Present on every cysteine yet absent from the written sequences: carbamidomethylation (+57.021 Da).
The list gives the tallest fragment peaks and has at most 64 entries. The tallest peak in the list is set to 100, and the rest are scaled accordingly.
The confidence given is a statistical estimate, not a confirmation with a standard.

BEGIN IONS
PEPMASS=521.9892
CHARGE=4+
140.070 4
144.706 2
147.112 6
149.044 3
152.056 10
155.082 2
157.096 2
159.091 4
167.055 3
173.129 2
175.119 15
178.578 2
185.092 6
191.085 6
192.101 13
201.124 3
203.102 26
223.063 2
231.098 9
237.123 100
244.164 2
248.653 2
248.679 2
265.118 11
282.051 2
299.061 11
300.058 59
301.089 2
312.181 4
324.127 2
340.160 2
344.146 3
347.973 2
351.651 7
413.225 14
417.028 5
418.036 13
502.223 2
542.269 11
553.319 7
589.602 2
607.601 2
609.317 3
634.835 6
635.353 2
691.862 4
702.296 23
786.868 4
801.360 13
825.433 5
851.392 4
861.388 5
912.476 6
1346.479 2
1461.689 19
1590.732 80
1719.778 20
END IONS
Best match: TYTEEEDRFLVCETHR, probability 0.99
Formula: C88H133N25O32S | Calculated mass: 2083.9269 Da | Mass error: +0.4 ppm | Cleavages seen: 11 of 15 | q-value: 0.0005 | Neutral mass: 2083.928 Da
Fragment assignments:
y1	175.119
int. TE-CO	203.102
int. TE	231.098
a2	237.123
b2	265.118
y2	312.181
y5++	351.651
y3	413.225
y4	542.269
y14+++	607.601
y9++	609.317
y5	702.296
y12-H2O++	786.868
y6	801.360
y13-H2O++	851.392
y11	1461.689
y12	1590.732
y13	1719.778

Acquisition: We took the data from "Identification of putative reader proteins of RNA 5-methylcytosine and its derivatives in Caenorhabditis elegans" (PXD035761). Sample: Caenorhabditis elegans. Digestion: trypsin. The instrument used was Q Exactive. The software merged each recognised isotope cluster into one peak at charge 1.